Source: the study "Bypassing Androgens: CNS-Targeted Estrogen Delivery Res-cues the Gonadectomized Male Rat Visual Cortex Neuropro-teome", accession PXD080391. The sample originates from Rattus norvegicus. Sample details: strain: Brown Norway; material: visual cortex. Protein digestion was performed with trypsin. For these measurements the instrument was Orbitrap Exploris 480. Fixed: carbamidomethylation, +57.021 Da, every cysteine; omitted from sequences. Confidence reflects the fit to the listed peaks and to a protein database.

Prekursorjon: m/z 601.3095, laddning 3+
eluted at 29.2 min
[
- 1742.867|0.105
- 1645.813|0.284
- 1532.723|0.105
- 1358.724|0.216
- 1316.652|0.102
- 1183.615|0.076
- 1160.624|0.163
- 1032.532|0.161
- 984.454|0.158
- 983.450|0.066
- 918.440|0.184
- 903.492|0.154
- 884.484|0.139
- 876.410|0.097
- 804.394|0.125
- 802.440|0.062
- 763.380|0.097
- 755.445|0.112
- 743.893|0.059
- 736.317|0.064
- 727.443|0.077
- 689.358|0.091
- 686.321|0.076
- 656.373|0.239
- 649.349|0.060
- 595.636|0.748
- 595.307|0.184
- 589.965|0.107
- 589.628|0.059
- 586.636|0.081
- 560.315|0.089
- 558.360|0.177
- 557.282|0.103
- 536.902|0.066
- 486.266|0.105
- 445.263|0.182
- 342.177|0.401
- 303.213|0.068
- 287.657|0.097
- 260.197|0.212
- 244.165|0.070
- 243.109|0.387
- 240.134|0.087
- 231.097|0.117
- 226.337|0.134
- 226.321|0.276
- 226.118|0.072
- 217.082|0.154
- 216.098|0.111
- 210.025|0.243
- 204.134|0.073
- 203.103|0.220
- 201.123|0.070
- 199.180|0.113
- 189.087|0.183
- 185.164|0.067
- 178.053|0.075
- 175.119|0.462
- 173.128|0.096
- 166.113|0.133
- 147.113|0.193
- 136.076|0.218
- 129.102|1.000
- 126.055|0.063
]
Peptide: RLSQ(deam)IGVENTEENRR
Confidence: 0.95
Chemical formula: C72H124N26O28; Theoretical neutral mass: 1800.9078 Da; Share of listed intensity explained: 33%; Bonds covered: 11 of 14; Source protein: Fructose-bisphosphate aldolase C (Aldoc, P09117); Organism: Rattus norvegicus; Order taken from the database: S3-Q4, I5-G6, T10-E11
Assigned peaks:
| m/z | ion |
|---|---|
| 166.113 | y2^2 |
| 175.119 | y1 |
| 287.657 | y4^2 |
| 445.263 | y3 |
| 486.266 | b4 |
| 557.282 | y4-NH3 |
| 595.307 | precursor-H2O^3 |
| 595.636 | precursor-NH3^3 |
| 656.373 | b6 |
| 686.321 | y5-NH3 |
| 727.443 | a7 |
| 755.445 | b7 |
| 804.394 | y6 |
| 884.484 | b8 |
| 918.440 | y7 |
| 1316.652 | y11 |
| 1532.723 | y13 |
| 1645.813 | y14 |